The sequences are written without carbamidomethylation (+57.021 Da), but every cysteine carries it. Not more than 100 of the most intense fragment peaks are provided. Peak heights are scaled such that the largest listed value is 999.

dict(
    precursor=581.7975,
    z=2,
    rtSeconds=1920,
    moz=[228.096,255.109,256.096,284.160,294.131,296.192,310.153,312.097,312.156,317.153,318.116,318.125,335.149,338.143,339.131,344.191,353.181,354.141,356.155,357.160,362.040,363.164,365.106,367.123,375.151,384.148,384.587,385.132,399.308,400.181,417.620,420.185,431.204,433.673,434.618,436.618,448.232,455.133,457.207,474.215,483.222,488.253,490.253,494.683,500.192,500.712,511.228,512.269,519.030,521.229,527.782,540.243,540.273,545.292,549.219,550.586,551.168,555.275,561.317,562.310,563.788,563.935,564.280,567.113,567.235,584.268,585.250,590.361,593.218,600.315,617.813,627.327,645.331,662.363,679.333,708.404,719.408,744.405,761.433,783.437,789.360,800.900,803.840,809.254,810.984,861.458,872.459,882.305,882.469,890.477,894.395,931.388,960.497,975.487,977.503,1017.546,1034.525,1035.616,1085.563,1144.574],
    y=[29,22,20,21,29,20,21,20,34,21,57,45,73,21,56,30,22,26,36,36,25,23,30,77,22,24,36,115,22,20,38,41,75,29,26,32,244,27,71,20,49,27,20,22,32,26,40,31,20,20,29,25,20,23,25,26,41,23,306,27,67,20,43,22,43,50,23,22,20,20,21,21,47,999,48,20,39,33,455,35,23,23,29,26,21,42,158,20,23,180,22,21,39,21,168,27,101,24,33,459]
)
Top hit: QGSEVTLICR
Estimated confidence: high, 99%
Mass error: -0.7 ppm
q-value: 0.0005
Neutral mass: 1161.580 Da
Order not fixed by the main ion series: C9-R10
Annotated peaks:
- 335.149: y2
- 448.232: y3
- 561.317: y4
- 662.363: y5
- 761.433: y6
- 890.477: y7
- 977.503: y8
- 1034.525: y9
- 318.125: y2-NH3
- 431.204: y3-NH3
- 645.331: y5-NH3
- 744.405: y6-NH3
- 872.459: y7-H2O
- 255.109: b3-H2O
- 256.096: b3-NH3
- 384.148: b4-H2O
- 385.132: b4-NH3
- 483.222: b5-H2O
- 584.268: b6-H2O
- 585.250: b6-NH3
- 488.253: int. TLIC

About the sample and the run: The enzyme used for digestion was trypsin. MS instrument: timsTOF Pro.